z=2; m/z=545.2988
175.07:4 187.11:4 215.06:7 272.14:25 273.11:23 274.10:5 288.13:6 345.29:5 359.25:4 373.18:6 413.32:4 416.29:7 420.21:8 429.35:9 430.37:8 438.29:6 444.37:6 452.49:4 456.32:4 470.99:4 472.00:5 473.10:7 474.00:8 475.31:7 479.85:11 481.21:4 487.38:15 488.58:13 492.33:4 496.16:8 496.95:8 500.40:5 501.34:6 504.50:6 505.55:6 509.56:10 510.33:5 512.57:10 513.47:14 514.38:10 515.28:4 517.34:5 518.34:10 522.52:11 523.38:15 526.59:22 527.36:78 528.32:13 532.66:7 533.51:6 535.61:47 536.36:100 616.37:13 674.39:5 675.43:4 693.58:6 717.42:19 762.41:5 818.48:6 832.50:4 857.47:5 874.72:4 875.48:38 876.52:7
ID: LTGTTEAQLR
Conf.: high, 99%
Elemental formula: C45H80N14O17; Monoisotopic mass: 1088.5826 Da; Error: +0.4 ppm; Matched intensity: 40%
Explained peaks: {"536.36": "p-H2O²⁺", "875.48": "y(8)", "272.14": "b(3)", "717.42": "y(6)", "487.38": "y(4)", "616.37": "y(5)", "479.85": "y(9)-H2O²⁺", "429.35": "y(8)-H2O²⁺", "876.52": "y(8) isotope", "416.29": "y(3)", "438.29": "y(8)²⁺", "288.13": "y(2)", "818.48": "y(7)", "373.18": "b(4)", "345.29": "a(4)", "674.39": "b(7)", "857.47": "y(8)-H2O", "175.07": "y(1)", "456.32": "b(5)-H2O", "359.25": "y(6)²⁺", "187.11": "a(2)"}

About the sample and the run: Enzyme: trypsin. The peptide ions were fragmented by CID; the mass spectrometer was LTQ Orbitrap Velos. Expect fragment mass errors of up to 0.5 m/z.